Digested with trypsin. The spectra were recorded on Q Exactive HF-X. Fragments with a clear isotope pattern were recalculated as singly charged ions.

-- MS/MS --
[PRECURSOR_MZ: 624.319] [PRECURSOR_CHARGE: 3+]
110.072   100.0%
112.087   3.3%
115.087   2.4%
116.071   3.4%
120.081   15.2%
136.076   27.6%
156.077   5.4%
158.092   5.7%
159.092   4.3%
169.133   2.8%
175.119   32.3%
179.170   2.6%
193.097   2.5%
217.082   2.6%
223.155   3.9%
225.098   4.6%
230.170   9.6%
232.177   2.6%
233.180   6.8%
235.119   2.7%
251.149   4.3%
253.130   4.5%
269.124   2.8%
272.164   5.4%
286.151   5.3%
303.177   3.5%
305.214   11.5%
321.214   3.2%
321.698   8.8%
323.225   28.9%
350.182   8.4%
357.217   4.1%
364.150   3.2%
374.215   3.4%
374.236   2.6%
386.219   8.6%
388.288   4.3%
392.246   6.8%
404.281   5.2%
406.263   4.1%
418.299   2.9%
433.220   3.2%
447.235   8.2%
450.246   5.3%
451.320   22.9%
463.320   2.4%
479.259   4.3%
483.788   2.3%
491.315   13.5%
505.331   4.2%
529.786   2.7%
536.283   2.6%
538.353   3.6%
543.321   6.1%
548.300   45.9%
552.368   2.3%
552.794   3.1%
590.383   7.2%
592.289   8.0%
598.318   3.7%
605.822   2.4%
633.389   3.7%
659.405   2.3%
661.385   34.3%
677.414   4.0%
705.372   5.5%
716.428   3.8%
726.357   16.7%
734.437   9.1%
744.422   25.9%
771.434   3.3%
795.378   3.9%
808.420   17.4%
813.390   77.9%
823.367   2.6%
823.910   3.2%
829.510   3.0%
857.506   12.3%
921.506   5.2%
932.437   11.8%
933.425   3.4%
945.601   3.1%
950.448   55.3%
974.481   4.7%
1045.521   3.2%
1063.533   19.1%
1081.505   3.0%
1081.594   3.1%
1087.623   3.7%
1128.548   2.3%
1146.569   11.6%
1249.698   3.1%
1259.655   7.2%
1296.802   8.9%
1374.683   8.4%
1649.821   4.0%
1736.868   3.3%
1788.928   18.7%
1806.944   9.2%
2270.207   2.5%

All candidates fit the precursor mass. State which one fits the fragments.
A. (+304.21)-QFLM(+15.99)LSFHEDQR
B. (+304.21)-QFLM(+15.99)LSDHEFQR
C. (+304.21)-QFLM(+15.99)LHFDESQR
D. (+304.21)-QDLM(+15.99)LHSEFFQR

Selected: D, (+304.21)-QDLM(+15.99)LHSEFFQR. The counts of b and y ions that match are 2 for A, 3 for B, 2 for C and 12 for D.

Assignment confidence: 99%
Peak assignments:
- y1+, 175.119
- y2+, 303.177
- y3+, 450.246
- y5+, 726.357
- y6+, 813.390
- y7+, 950.448
- y8+, 1063.533
- b2+, 548.300
- b3+, 661.385
- b4+, 808.420
- b5+, 921.506
- b6++, 529.786
- y1-NH3+, 158.092
- y2-NH3+, 286.151
- y3-NH3+, 433.220
- y6-H2O+, 795.378
- y7-H2O+, 932.437
- y7-NH3+, 933.425
- y8-H2O+, 1045.521
- y9-CH4SO+, 1146.569
- y10-CH4SO+, 1259.655
- y11-CH4SO+, 1374.683
- b4-CH4SO+, 744.422
- b5-CH4SO+, 857.506
- b7-CH4SO+, 1081.594
- a3+, 633.389
- SE internal, 217.082
- LH-CO internal, 223.155
- HS internal, 225.098
- LH internal, 251.149
- SEF internal, 364.150
- Imm-H, 110.072
- Imm-R-NH3, 112.087
- Imm-F, 120.081
- intact tag, 305.214